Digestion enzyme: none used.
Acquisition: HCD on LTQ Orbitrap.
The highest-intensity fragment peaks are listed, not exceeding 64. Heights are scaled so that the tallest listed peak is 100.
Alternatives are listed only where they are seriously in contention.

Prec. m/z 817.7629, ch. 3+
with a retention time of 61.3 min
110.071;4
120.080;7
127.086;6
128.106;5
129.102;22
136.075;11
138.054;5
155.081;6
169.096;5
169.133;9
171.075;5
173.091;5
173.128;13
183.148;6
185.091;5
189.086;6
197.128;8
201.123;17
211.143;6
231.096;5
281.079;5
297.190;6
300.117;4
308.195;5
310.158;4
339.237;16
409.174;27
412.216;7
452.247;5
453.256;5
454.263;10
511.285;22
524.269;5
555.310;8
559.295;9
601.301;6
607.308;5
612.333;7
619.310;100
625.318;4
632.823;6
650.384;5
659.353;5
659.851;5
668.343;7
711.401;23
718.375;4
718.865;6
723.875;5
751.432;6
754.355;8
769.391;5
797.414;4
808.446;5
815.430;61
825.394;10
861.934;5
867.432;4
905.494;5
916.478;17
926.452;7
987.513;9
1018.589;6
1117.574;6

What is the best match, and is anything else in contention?
VTPAKDVPPLSETEATPVPIKDM(ox)
P(correct): 99%
Lower-ranked matches: n/a

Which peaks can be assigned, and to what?
y(2) = 281.08, y(3) = 409.17, y(5) = 619.31, y(5)^2 = 310.16, y(6) = 718.38, y(7) = 815.43, y(8) = 916.48, y(9) = 987.51, b(2) = 201.12, b(6) = 612.33, b(7) = 711.40, b(8) = 808.45, b(9)^2 = 453.26, b(10) = 1018.59, y(5)-64 = 555.31, y(5)-18 = 601.30, y(7)-64 = 751.43, y(7)-18 = 797.41, y(16)-18^2 = 861.93, b(13)-18^2 = 659.35, b(13)-17^2 = 659.85, b(14)-18^2 = 723.88, a(2) = 173.13, internal AT-18 = 155.08, internal PA = 169.10, internal VP-28 = 169.13, internal AT = 173.09, internal PL-28 = 183.15, internal VP = 197.13, internal PL = 211.14, internal ET = 231.10, internal PAK = 297.19, internal PPL = 308.20, internal PIK = 339.24, internal PAKD = 412.22, internal PIKD = 454.26, internal PAKDV = 511.29, internal PPLSE = 524.27, internal PPLSET = 625.32, internal PVPIKD = 650.38

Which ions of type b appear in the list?
b2, b6, b7, b8, b9 and b10.

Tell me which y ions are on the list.
y2, y3, y5, y6, y7, y8 and y9.

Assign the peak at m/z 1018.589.
The peak at m/z 1018.589 is the ion b(10), which here means the first 10 residues (VTPAKDVPPL), charge 1+.

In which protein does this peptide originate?
Microtubule-associated protein 4 (MAP4, P27816), residues 570 to 592.